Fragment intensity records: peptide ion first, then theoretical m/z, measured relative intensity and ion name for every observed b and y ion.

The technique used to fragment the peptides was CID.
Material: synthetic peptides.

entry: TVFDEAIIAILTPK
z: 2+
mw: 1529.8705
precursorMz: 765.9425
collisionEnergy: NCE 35
peaks:
  - mz: 244.166
    relInt: 127
    ion: "y2"
  - mz: 345.213
    relInt: 619
    ion: "y3"
  - mz: 348.192
    relInt: 12
    ion: "b3"
  - mz: 378.255
    relInt: 58
    ion: "y7²⁺"
  - mz: 458.297
    relInt: 26
    ion: "y4"
  - mz: 463.219
    relInt: 78
    ion: "b4"
  - mz: 470.315
    relInt: 93
    ion: "y9²⁺"
  - mz: 571.381
    relInt: 152
    ion: "y5"
  - mz: 592.261
    relInt: 112
    ion: "b5"
  - mz: 592.350
    relInt: 112
    ion: "y11²⁺"
  - mz: 642.419
    relInt: 81
    ion: "y6"
  - mz: 663.298
    relInt: 189
    ion: "b6"
  - mz: 715.419
    relInt: 192
    ion: "y13²⁺"
  - mz: 755.503
    relInt: 130
    ion: "y7"
  - mz: 776.383
    relInt: 67
    ion: "b7"
  - mz: 868.587
    relInt: 80
    ion: "y8"
  - mz: 889.467
    relInt: 42
    ion: "b8"
  - mz: 939.624
    relInt: 48
    ion: "y9"
  - mz: 960.504
    relInt: 181
    ion: "b9"
  - mz: 1068.666
    relInt: 15
    ion: "y10"
  - mz: 1073.588
    relInt: 242
    ion: "b10"
  - mz: 1183.693
    relInt: 17
    ion: "y11"
  - mz: 1186.672
    relInt: 999
    ion: "b11"
  - mz: 1287.719
    relInt: 362
    ion: "b12"
  - mz: 1384.772
    relInt: 79
    ion: "b13"

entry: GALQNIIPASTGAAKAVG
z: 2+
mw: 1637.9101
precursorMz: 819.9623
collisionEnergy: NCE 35
peaks:
  - mz: 242.150
    relInt: 9
    ion: "b3"
  - mz: 246.145
    relInt: 1
    ion: "y3"
  - mz: 370.208
    relInt: 18
    ion: "b4"
  - mz: 374.240
    relInt: 23
    ion: "y4"
  - mz: 381.211
    relInt: 4
    ion: "y9²⁺"
  - mz: 445.277
    relInt: 21
    ion: "y5"
  - mz: 465.256
    relInt: 9
    ion: "y11²⁺"
  - mz: 484.251
    relInt: 24
    ion: "b5"
  - mz: 516.314
    relInt: 17
    ion: "y6"
  - mz: 573.336
    relInt: 29
    ion: "y7"
  - mz: 578.340
    relInt: 14
    ion: "y13²⁺"
  - mz: 597.336
    relInt: 115
    ion: "b6"
  - mz: 635.362
    relInt: 17
    ion: "y14²⁺"
  - mz: 674.383
    relInt: 45
    ion: "y8"
  - mz: 697.394
    relInt: 37
    ion: "b15²⁺"
  - mz: 699.391
    relInt: 67
    ion: "y15²⁺"
  - mz: 710.420
    relInt: 289
    ion: "b7"
  - mz: 732.912
    relInt: 214
    ion: "b16²⁺"
  - mz: 761.415
    relInt: 62
    ion: "y9"
  - mz: 782.446
    relInt: 999
    ion: "b17²⁺"
  - mz: 791.452
    relInt: 54
    ion: "y17²⁺"
  - mz: 807.472
    relInt: 9
    ion: "b8"
  - mz: 832.452
    relInt: 14
    ion: "y10"
  - mz: 878.509
    relInt: 36
    ion: "b9"
  - mz: 929.505
    relInt: 996
    ion: "y11"
  - mz: 965.541
    relInt: 29
    ion: "b10"
  - mz: 1042.589
    relInt: 340
    ion: "y12"
  - mz: 1066.589
    relInt: 26
    ion: "b11"
  - mz: 1123.611
    relInt: 7
    ion: "b12"
  - mz: 1155.673
    relInt: 48
    ion: "y13"
  - mz: 1194.648
    relInt: 40
    ion: "b13"
  - mz: 1265.685
    relInt: 45
    ion: "b14"
  - mz: 1269.716
    relInt: 58
    ion: "y14"
  - mz: 1393.780
    relInt: 11
    ion: "b15"
  - mz: 1397.775
    relInt: 7
    ion: "y15"
  - mz: 1464.817
    relInt: 16
    ion: "b16"
  - mz: 1510.859
    relInt: 3
    ion: "y16"

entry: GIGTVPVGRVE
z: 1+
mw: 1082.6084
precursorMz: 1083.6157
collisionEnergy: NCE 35
peaks:
  - mz: 329.182
    relInt: 4
    ion: "b4"
  - mz: 403.230
    relInt: 21
    ion: "y3"
  - mz: 428.250
    relInt: 9
    ion: "b5"
  - mz: 460.251
    relInt: 42
    ion: "y4"
  - mz: 525.303
    relInt: 9
    ion: "b6"
  - mz: 559.320
    relInt: 15
    ion: "y5"
  - mz: 624.372
    relInt: 11
    ion: "b7"
  - mz: 656.373
    relInt: 313
    ion: "y6"
  - mz: 681.393
    relInt: 18
    ion: "b8"
  - mz: 755.441
    relInt: 203
    ion: "y7"
  - mz: 837.494
    relInt: 999
    ion: "b9"
  - mz: 856.489
    relInt: 73
    ion: "y8"
  - mz: 913.510
    relInt: 146
    ion: "y9"
  - mz: 936.562
    relInt: 679
    ion: "b10"
  - mz: 1026.594
    relInt: 36
    ion: "y10"

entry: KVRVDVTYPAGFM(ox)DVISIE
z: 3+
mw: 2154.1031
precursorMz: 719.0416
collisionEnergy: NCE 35
peaks:
  - mz: 228.171
    relInt: 2
    ion: "b2"
  - mz: 242.174
    relInt: 4
    ion: "b4²⁺"
  - mz: 261.145
    relInt: 53
    ion: "y2"
  - mz: 299.687
    relInt: 1
    ion: "b5²⁺"
  - mz: 348.177
    relInt: 68
    ion: "y3"
  - mz: 349.221
    relInt: 23
    ion: "b6²⁺"
  - mz: 384.272
    relInt: 5
    ion: "b3"
  - mz: 399.745
    relInt: 28
    ion: "b7²⁺"
  - mz: 461.261
    relInt: 36
    ion: "y4"
  - mz: 481.277
    relInt: 267
    ion: "b8²⁺"
  - mz: 483.340
    relInt: 19
    ion: "b4"
  - mz: 560.329
    relInt: 20
    ion: "y5"
  - mz: 565.322
    relInt: 8
    ion: "b10²⁺"
  - mz: 593.833
    relInt: 57
    ion: "b11²⁺"
  - mz: 667.367
    relInt: 79
    ion: "b12²⁺"
  - mz: 675.356
    relInt: 234
    ion: "y6"
  - mz: 697.436
    relInt: 89
    ion: "b6"
  - mz: 740.884
    relInt: 35
    ion: "b13²⁺"
  - mz: 798.398
    relInt: 106
    ion: "b14²⁺"
  - mz: 798.483
    relInt: 106
    ion: "b7"
  - mz: 822.391
    relInt: 40
    ion: "y7"
  - mz: 847.932
    relInt: 328
    ion: "b15²⁺"
  - mz: 904.474
    relInt: 978
    ion: "b16²⁺"
  - mz: 947.990
    relInt: 576
    ion: "b17²⁺"
  - mz: 961.547
    relInt: 29
    ion: "b8"
  - mz: 964.477
    relInt: 15
    ion: "y17²⁺"
  - mz: 969.460
    relInt: 20
    ion: "y8"
  - mz: 1004.532
    relInt: 999
    ion: "b18²⁺"
  - mz: 1014.011
    relInt: 29
    ion: "y18²⁺"
  - mz: 1026.481
    relInt: 23
    ion: "y9"
  - mz: 1058.599
    relInt: 4
    ion: "b9"
  - mz: 1097.518
    relInt: 15
    ion: "y10"
  - mz: 1129.636
    relInt: 3
    ion: "b10"
  - mz: 1186.658
    relInt: 1
    ion: "b11"
  - mz: 1194.571
    relInt: 142
    ion: "y11"
  - mz: 1357.634
    relInt: 9
    ion: "y12"
  - mz: 1458.682
    relInt: 2
    ion: "y13"
  - mz: 1557.750
    relInt: 1
    ion: "y14"

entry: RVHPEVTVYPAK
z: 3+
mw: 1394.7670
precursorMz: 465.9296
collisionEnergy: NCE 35
peaks:
  - mz: 147.113
    relInt: 55
    ion: "y1"
  - mz: 158.105
    relInt: 5
    ion: "y3²⁺"
  - mz: 197.121
    relInt: 13
    ion: "b3²⁺"
  - mz: 218.150
    relInt: 21
    ion: "y2"
  - mz: 245.648
    relInt: 22
    ion: "b4²⁺"
  - mz: 256.177
    relInt: 8
    ion: "b2"
  - mz: 289.171
    relInt: 11
    ion: "y5²⁺"
  - mz: 310.169
    relInt: 407
    ion: "b5²⁺"
  - mz: 315.203
    relInt: 124
    ion: "y3"
  - mz: 339.695
    relInt: 12
    ion: "y6²⁺"
  - mz: 359.703
    relInt: 214
    ion: "b6²⁺"
  - mz: 389.229
    relInt: 25
    ion: "y7²⁺"
  - mz: 393.236
    relInt: 991
    ion: "b3"
  - mz: 410.227
    relInt: 91
    ion: "b7²⁺"
  - mz: 453.750
    relInt: 67
    ion: "y8²⁺"
  - mz: 459.761
    relInt: 192
    ion: "b8²⁺"
  - mz: 478.266
    relInt: 126
    ion: "y4"
  - mz: 490.288
    relInt: 7
    ion: "b4"
  - mz: 502.277
    relInt: 999
    ion: "y9²⁺"
  - mz: 541.293
    relInt: 91
    ion: "b9²⁺"
  - mz: 577.334
    relInt: 107
    ion: "y5"
  - mz: 589.819
    relInt: 44
    ion: "b10²⁺"
  - mz: 619.331
    relInt: 77
    ion: "b5"
  - mz: 620.340
    relInt: 25
    ion: "y11²⁺"
  - mz: 625.338
    relInt: 51
    ion: "b11²⁺"
  - mz: 678.382
    relInt: 280
    ion: "y6"
  - mz: 718.399
    relInt: 32
    ion: "b6"
  - mz: 777.451
    relInt: 305
    ion: "y7"
  - mz: 819.447
    relInt: 9
    ion: "b7"
  - mz: 906.493
    relInt: 28
    ion: "y8"
  - mz: 918.516
    relInt: 51
    ion: "b8"
  - mz: 1003.546
    relInt: 7
    ion: "y9"
  - mz: 1081.579
    relInt: 8
    ion: "b9"

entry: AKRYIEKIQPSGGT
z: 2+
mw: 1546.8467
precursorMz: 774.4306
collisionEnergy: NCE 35
peaks:
  - mz: 234.108
    relInt: 1
    ion: "y3"
  - mz: 321.140
    relInt: 13
    ion: "y4"
  - mz: 356.240
    relInt: 69
    ion: "b3"
  - mz: 418.193
    relInt: 364
    ion: "y5"
  - mz: 445.266
    relInt: 7
    ion: "b7²⁺"
  - mz: 501.808
    relInt: 7
    ion: "b8²⁺"
  - mz: 515.282
    relInt: 1
    ion: "y10²⁺"
  - mz: 519.304
    relInt: 14
    ion: "b4"
  - mz: 546.252
    relInt: 75
    ion: "y6"
  - mz: 565.838
    relInt: 50
    ion: "b9²⁺"
  - mz: 596.814
    relInt: 8
    ion: "y11²⁺"
  - mz: 614.364
    relInt: 62
    ion: "b10²⁺"
  - mz: 632.388
    relInt: 72
    ion: "b5"
  - mz: 657.880
    relInt: 70
    ion: "b11²⁺"
  - mz: 659.336
    relInt: 30
    ion: "y7"
  - mz: 674.865
    relInt: 53
    ion: "y12²⁺"
  - mz: 686.391
    relInt: 73
    ion: "b12²⁺"
  - mz: 714.902
    relInt: 111
    ion: "b13²⁺"
  - mz: 738.912
    relInt: 9
    ion: "y13²⁺"
  - mz: 761.430
    relInt: 154
    ion: "b6"
  - mz: 787.431
    relInt: 69
    ion: "y8"
  - mz: 889.525
    relInt: 169
    ion: "b7"
  - mz: 916.473
    relInt: 55
    ion: "y9"
  - mz: 1002.609
    relInt: 391
    ion: "b8"
  - mz: 1029.557
    relInt: 11
    ion: "y10"
  - mz: 1130.668
    relInt: 999
    ion: "b9"
  - mz: 1192.621
    relInt: 39
    ion: "y11"
  - mz: 1227.721
    relInt: 3
    ion: "b10"
  - mz: 1314.753
    relInt: 1
    ion: "b11"
  - mz: 1348.722
    relInt: 7
    ion: "y12"
  - mz: 1371.774
    relInt: 1
    ion: "b12"

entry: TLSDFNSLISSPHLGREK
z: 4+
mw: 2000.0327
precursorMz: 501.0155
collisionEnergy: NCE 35
peaks:
  - mz: 147.113
    relInt: 4
    ion: "y1"
  - mz: 163.764
    relInt: 1
    ion: "y4³⁺"
  - mz: 201.459
    relInt: 16
    ion: "y5³⁺"
  - mz: 215.139
    relInt: 142
    ion: "b2"
  - mz: 245.143
    relInt: 6
    ion: "y4²⁺"
  - mz: 247.145
    relInt: 2
    ion: "y6³⁺"
  - mz: 276.155
    relInt: 5
    ion: "y2"
  - mz: 279.496
    relInt: 4
    ion: "y7³⁺"
  - mz: 302.171
    relInt: 9
    ion: "b3"
  - mz: 308.507
    relInt: 8
    ion: "y8³⁺"
  - mz: 337.517
    relInt: 2
    ion: "y9³⁺"
  - mz: 370.214
    relInt: 31
    ion: "y6²⁺"
  - mz: 375.212
    relInt: 131
    ion: "y10³⁺"
  - mz: 412.907
    relInt: 100
    ion: "y11³⁺"
  - mz: 417.198
    relInt: 104
    ion: "b4"
  - mz: 418.741
    relInt: 71
    ion: "y7²⁺"
  - mz: 441.917
    relInt: 71
    ion: "y12³⁺"
  - mz: 462.257
    relInt: 59
    ion: "y8²⁺"
  - mz: 479.932
    relInt: 39
    ion: "y13³⁺"
  - mz: 489.278
    relInt: 83
    ion: "y4"
  - mz: 505.773
    relInt: 56
    ion: "y9²⁺"
  - mz: 528.955
    relInt: 22
    ion: "y14³⁺"
  - mz: 562.315
    relInt: 999
    ion: "y10²⁺"
  - mz: 564.266
    relInt: 88
    ion: "b5"
  - mz: 567.297
    relInt: 5
    ion: "y15³⁺"
  - mz: 596.308
    relInt: 363
    ion: "y16³⁺"
  - mz: 602.362
    relInt: 46
    ion: "y5"
  - mz: 618.857
    relInt: 203
    ion: "y11²⁺"
  - mz: 618.983
    relInt: 203
    ion: "b17³⁺"
  - mz: 662.373
    relInt: 114
    ion: "y12²⁺"
  - mz: 678.309
    relInt: 44
    ion: "b6"
  - mz: 700.346
    relInt: 2
    ion: "b13²⁺"
  - mz: 719.394
    relInt: 8
    ion: "y13²⁺"
  - mz: 739.421
    relInt: 11
    ion: "y6"
  - mz: 765.341
    relInt: 125
    ion: "b7"
  - mz: 785.399
    relInt: 17
    ion: "b15²⁺"
  - mz: 792.928
    relInt: 12
    ion: "y14²⁺"
  - mz: 836.474
    relInt: 6
    ion: "y7"
  - mz: 863.450
    relInt: 7
    ion: "b16²⁺"
  - mz: 878.425
    relInt: 89
    ion: "b8"
  - mz: 1078.542
    relInt: 1
    ion: "b10"

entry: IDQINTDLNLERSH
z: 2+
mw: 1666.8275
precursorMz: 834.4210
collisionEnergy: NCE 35
peaks:
  - mz: 243.109
    relInt: 25
    ion: "y2"
  - mz: 357.177
    relInt: 308
    ion: "b3"
  - mz: 399.210
    relInt: 269
    ion: "y3"
  - mz: 434.735
    relInt: 17
    ion: "y7²⁺"
  - mz: 470.261
    relInt: 95
    ion: "b4"
  - mz: 492.249
    relInt: 10
    ion: "y8²⁺"
  - mz: 528.253
    relInt: 288
    ion: "y4"
  - mz: 542.773
    relInt: 17
    ion: "y9²⁺"
  - mz: 584.304
    relInt: 65
    ion: "b5"
  - mz: 599.794
    relInt: 81
    ion: "y10²⁺"
  - mz: 641.337
    relInt: 310
    ion: "y5"
  - mz: 656.336
    relInt: 220
    ion: "y11²⁺"
  - mz: 685.352
    relInt: 64
    ion: "b6"
  - mz: 713.370
    relInt: 65
    ion: "b12²⁺"
  - mz: 720.365
    relInt: 568
    ion: "y12²⁺"
  - mz: 755.379
    relInt: 531
    ion: "y6"
  - mz: 777.879
    relInt: 342
    ion: "y13²⁺"
  - mz: 800.378
    relInt: 201
    ion: "b7"
  - mz: 868.464
    relInt: 909
    ion: "y7"
  - mz: 913.463
    relInt: 74
    ion: "b8"
  - mz: 983.490
    relInt: 437
    ion: "y8"
  - mz: 1027.505
    relInt: 57
    ion: "b9"
  - mz: 1084.538
    relInt: 527
    ion: "y9"
  - mz: 1140.589
    relInt: 107
    ion: "b10"
  - mz: 1198.581
    relInt: 999
    ion: "y10"
  - mz: 1269.632
    relInt: 53
    ion: "b11"
  - mz: 1311.665
    relInt: 183
    ion: "y11"
  - mz: 1425.733
    relInt: 181
    ion: "b12"
  - mz: 1439.724
    relInt: 9
    ion: "y12"
  - mz: 1512.765
    relInt: 286
    ion: "b13"
  - mz: 1554.751
    relInt: 3
    ion: "y13"

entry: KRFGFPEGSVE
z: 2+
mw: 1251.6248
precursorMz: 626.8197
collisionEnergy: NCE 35
peaks:
  - mz: 247.129
    relInt: 66
    ion: "y2"
  - mz: 285.203
    relInt: 40
    ion: "b2"
  - mz: 334.161
    relInt: 5
    ion: "y3"
  - mz: 367.211
    relInt: 9
    ion: "b6²⁺"
  - mz: 391.182
    relInt: 32
    ion: "y4"
  - mz: 431.732
    relInt: 66
    ion: "b7²⁺"
  - mz: 432.272
    relInt: 66
    ion: "b3"
  - mz: 460.243
    relInt: 49
    ion: "b8²⁺"
  - mz: 489.293
    relInt: 63
    ion: "b4"
  - mz: 503.759
    relInt: 266
    ion: "b9²⁺"
  - mz: 520.225
    relInt: 14
    ion: "y5"
  - mz: 553.293
    relInt: 999
    ion: "b10²⁺"
  - mz: 562.772
    relInt: 67
    ion: "y10²⁺"
  - mz: 617.278
    relInt: 506
    ion: "y6"
  - mz: 636.362
    relInt: 294
    ion: "b5"
  - mz: 733.414
    relInt: 32
    ion: "b6"
  - mz: 764.346
    relInt: 27
    ion: "y7"
  - mz: 821.368
    relInt: 5
    ion: "y8"
  - mz: 862.457
    relInt: 219
    ion: "b7"
  - mz: 919.478
    relInt: 62
    ion: "b8"
  - mz: 968.436
    relInt: 33
    ion: "y9"
  - mz: 1006.510
    relInt: 59
    ion: "b9"
  - mz: 1105.579
    relInt: 38
    ion: "b10"
  - mz: 1124.537
    relInt: 53
    ion: "y10"

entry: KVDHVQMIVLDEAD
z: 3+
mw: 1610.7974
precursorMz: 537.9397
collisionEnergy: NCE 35
peaks:
  - mz: 172.102
    relInt: 2
    ion: "b3²⁺"
  - mz: 205.082
    relInt: 43
    ion: "y2"
  - mz: 228.171
    relInt: 3
    ion: "b2"
  - mz: 290.166
    relInt: 5
    ion: "b5²⁺"
  - mz: 334.124
    relInt: 18
    ion: "y3"
  - mz: 343.198
    relInt: 12
    ion: "b3"
  - mz: 354.195
    relInt: 4
    ion: "b6²⁺"
  - mz: 419.716
    relInt: 7
    ion: "b7²⁺"
  - mz: 449.151
    relInt: 24
    ion: "y4"
  - mz: 476.258
    relInt: 21
    ion: "b8²⁺"
  - mz: 480.257
    relInt: 7
    ion: "b4"
  - mz: 525.792
    relInt: 95
    ion: "b9²⁺"
  - mz: 562.235
    relInt: 22
    ion: "y5"
  - mz: 579.325
    relInt: 3
    ion: "b5"
  - mz: 582.334
    relInt: 118
    ion: "b10²⁺"
  - mz: 635.311
    relInt: 4
    ion: "y11²⁺"
  - mz: 639.847
    relInt: 78
    ion: "b11²⁺"
  - mz: 661.304
    relInt: 16
    ion: "y6"
  - mz: 692.824
    relInt: 5
    ion: "y12²⁺"
  - mz: 704.369
    relInt: 870
    ion: "b12²⁺"
  - mz: 707.383
    relInt: 3
    ion: "b6"
  - mz: 739.887
    relInt: 999
    ion: "b13²⁺"
  - mz: 774.388
    relInt: 4
    ion: "y7"
  - mz: 838.424
    relInt: 2
    ion: "b7"
  - mz: 905.428
    relInt: 2
    ion: "y8"
  - mz: 951.508
    relInt: 1
    ion: "b8"
  - mz: 1050.576
    relInt: 2
    ion: "b9"
  - mz: 1163.661
    relInt: 1
    ion: "b10"

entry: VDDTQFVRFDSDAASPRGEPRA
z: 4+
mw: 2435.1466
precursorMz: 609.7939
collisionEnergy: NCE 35
peaks:
  - mz: 215.103
    relInt: 147
    ion: "b2"
  - mz: 229.130
    relInt: 3
    ion: "y6³⁺"
  - mz: 246.156
    relInt: 1
    ion: "y2"
  - mz: 261.480
    relInt: 2
    ion: "y7³⁺"
  - mz: 314.170
    relInt: 11
    ion: "y9³⁺"
  - mz: 330.130
    relInt: 61
    ion: "b3"
  - mz: 337.849
    relInt: 1
    ion: "y10³⁺"
  - mz: 343.191
    relInt: 338
    ion: "y6²⁺"
  - mz: 343.209
    relInt: 338
    ion: "y3"
  - mz: 376.191
    relInt: 2
    ion: "y11³⁺"
  - mz: 391.717
    relInt: 10
    ion: "y7²⁺"
  - mz: 405.202
    relInt: 8
    ion: "y12³⁺"
  - mz: 431.177
    relInt: 66
    ion: "b4"
  - mz: 435.233
    relInt: 31
    ion: "y8²⁺"
  - mz: 470.752
    relInt: 82
    ion: "y9²⁺"
  - mz: 472.251
    relInt: 17
    ion: "y4"
  - mz: 481.241
    relInt: 81
    ion: "b8²⁺"
  - mz: 506.270
    relInt: 491
    ion: "y10²⁺"
  - mz: 529.273
    relInt: 22
    ion: "y5"
  - mz: 544.601
    relInt: 990
    ion: "y15³⁺"
  - mz: 554.775
    relInt: 30
    ion: "b9²⁺"
  - mz: 559.236
    relInt: 103
    ion: "b5"
  - mz: 563.784
    relInt: 105
    ion: "y11²⁺"
  - mz: 577.624
    relInt: 570
    ion: "y16³⁺"
  - mz: 612.288
    relInt: 1
    ion: "b10²⁺"
  - mz: 626.647
    relInt: 999
    ion: "y17³⁺"
  - mz: 636.634
    relInt: 9
    ion: "b17³⁺"
  - mz: 655.804
    relInt: 46
    ion: "b11²⁺"
  - mz: 664.813
    relInt: 88
    ion: "y13²⁺"
  - mz: 685.374
    relInt: 22
    ion: "y6"
  - mz: 698.656
    relInt: 82
    ion: "b19³⁺"
  - mz: 703.015
    relInt: 275
    ion: "y19³⁺"
  - mz: 706.304
    relInt: 70
    ion: "b6"
  - mz: 713.318
    relInt: 90
    ion: "b12²⁺"
  - mz: 738.347
    relInt: 113
    ion: "y14²⁺"
  - mz: 748.836
    relInt: 33
    ion: "b13²⁺"
  - mz: 783.040
    relInt: 86
    ion: "b21³⁺"
  - mz: 805.373
    relInt: 98
    ion: "b7"
  - mz: 816.398
    relInt: 12
    ion: "y15²⁺"
  - mz: 827.871
    relInt: 23
    ion: "b15²⁺"
  - mz: 869.459
    relInt: 20
    ion: "y8"
  - mz: 876.397
    relInt: 2
    ion: "b16²⁺"
  - mz: 939.466
    relInt: 3
    ion: "y17²⁺"
  - mz: 940.496
    relInt: 166
    ion: "y9"
  - mz: 954.448
    relInt: 1
    ion: "b17²⁺"
  - mz: 961.474
    relInt: 18
    ion: "b8"
  - mz: 1003.496
    relInt: 3
    ion: "y18²⁺"
  - mz: 1011.533
    relInt: 4
    ion: "y10"
  - mz: 1047.480
    relInt: 1
    ion: "b19²⁺"
  - mz: 1108.542
    relInt: 4
    ion: "b9"
  - mz: 1111.533
    relInt: 1
    ion: "y20²⁺"
  - mz: 1126.560
    relInt: 1
    ion: "y11"
  - mz: 1213.592
    relInt: 3
    ion: "y12"
  - mz: 1223.569
    relInt: 4
    ion: "b10"
  - mz: 1310.601
    relInt: 2
    ion: "b11"
  - mz: 1328.619
    relInt: 3
    ion: "y13"

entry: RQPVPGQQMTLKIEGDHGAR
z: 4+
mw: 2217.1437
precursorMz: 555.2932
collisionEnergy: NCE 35
peaks:
  - mz: 175.119
    relInt: 15
    ion: "y1"
  - mz: 191.614
    relInt: 24
    ion: "b3²⁺"
  - mz: 220.622
    relInt: 74
    ion: "y4²⁺"
  - mz: 241.148
    relInt: 38
    ion: "b4²⁺"
  - mz: 246.156
    relInt: 7
    ion: "y2"
  - mz: 278.135
    relInt: 3
    ion: "y5²⁺"
  - mz: 285.167
    relInt: 195
    ion: "b2"
  - mz: 285.475
    relInt: 195
    ion: "y8³⁺"
  - mz: 289.674
    relInt: 11
    ion: "b5²⁺"
  - mz: 303.178
    relInt: 55
    ion: "y3"
  - mz: 306.646
    relInt: 85
    ion: "y6²⁺"
  - mz: 318.185
    relInt: 11
    ion: "b6²⁺"
  - mz: 328.174
    relInt: 13
    ion: "y9³⁺"
  - mz: 365.868
    relInt: 8
    ion: "y10³⁺"
  - mz: 371.167
    relInt: 17
    ion: "y7²⁺"
  - mz: 382.214
    relInt: 111
    ion: "b7²⁺"
  - mz: 382.220
    relInt: 111
    ion: "b3"
  - mz: 399.551
    relInt: 56
    ion: "y11³⁺"
  - mz: 427.709
    relInt: 69
    ion: "y8²⁺"
  - mz: 440.236
    relInt: 200
    ion: "y4"
  - mz: 443.231
    relInt: 98
    ion: "y12³⁺"
  - mz: 446.243
    relInt: 181
    ion: "b8²⁺"
  - mz: 455.587
    relInt: 21
    ion: "b12³⁺"
  - mz: 481.288
    relInt: 999
    ion: "b4"
  - mz: 485.917
    relInt: 95
    ion: "y13³⁺"
  - mz: 491.757
    relInt: 149
    ion: "y9²⁺"
  - mz: 511.764
    relInt: 84
    ion: "b9²⁺"
  - mz: 528.603
    relInt: 88
    ion: "y14³⁺"
  - mz: 536.296
    relInt: 39
    ion: "b14³⁺"
  - mz: 547.611
    relInt: 3
    ion: "y15³⁺"
  - mz: 548.299
    relInt: 30
    ion: "y10²⁺"
  - mz: 555.263
    relInt: 2
    ion: "y5"
  - mz: 555.303
    relInt: 2
    ion: "b15³⁺"
  - mz: 562.287
    relInt: 15
    ion: "b10²⁺"
  - mz: 579.962
    relInt: 960
    ion: "y16³⁺"
  - mz: 593.645
    relInt: 5
    ion: "b16³⁺"
  - mz: 598.823
    relInt: 573
    ion: "y11²⁺"
  - mz: 612.285
    relInt: 90
    ion: "y6"
  - mz: 612.984
    relInt: 42
    ion: "y17³⁺"
  - mz: 618.830
    relInt: 14
    ion: "b11²⁺"
  - mz: 635.362
    relInt: 155
    ion: "b6"
  - mz: 645.335
    relInt: 29
    ion: "y18³⁺"
  - mz: 664.343
    relInt: 800
    ion: "y12²⁺"
  - mz: 682.018
    relInt: 45
    ion: "b19³⁺"
  - mz: 682.877
    relInt: 62
    ion: "b12²⁺"
  - mz: 688.021
    relInt: 28
    ion: "y19³⁺"
  - mz: 728.372
    relInt: 504
    ion: "y13²⁺"
  - mz: 739.419
    relInt: 49
    ion: "b13²⁺"
  - mz: 741.327
    relInt: 110
    ion: "y7"
  - mz: 763.421
    relInt: 175
    ion: "b7"
  - mz: 792.402
    relInt: 46
    ion: "y14²⁺"
  - mz: 803.940
    relInt: 155
    ion: "b14²⁺"
  - mz: 820.912
    relInt: 164
    ion: "y15²⁺"
  - mz: 832.451
    relInt: 8
    ion: "b15²⁺"
  - mz: 854.411
    relInt: 75
    ion: "y8"
  - mz: 869.439
    relInt: 814
    ion: "y16²⁺"
  - mz: 889.965
    relInt: 55
    ion: "b16²⁺"
  - mz: 891.480
    relInt: 95
    ion: "b8"
  - mz: 918.973
    relInt: 3
    ion: "y17²⁺"
  - mz: 967.499
    relInt: 1
    ion: "y18²⁺"
  - mz: 982.506
    relInt: 20
    ion: "y9"
  - mz: 1022.520
    relInt: 15
    ion: "b9"
  - mz: 1022.523
    relInt: 15
    ion: "b19²⁺"
  - mz: 1095.591
    relInt: 3
    ion: "y10"
  - mz: 1123.568
    relInt: 4
    ion: "b10"
  - mz: 1196.638
    relInt: 3
    ion: "y11"
  - mz: 1236.652
    relInt: 8
    ion: "b11"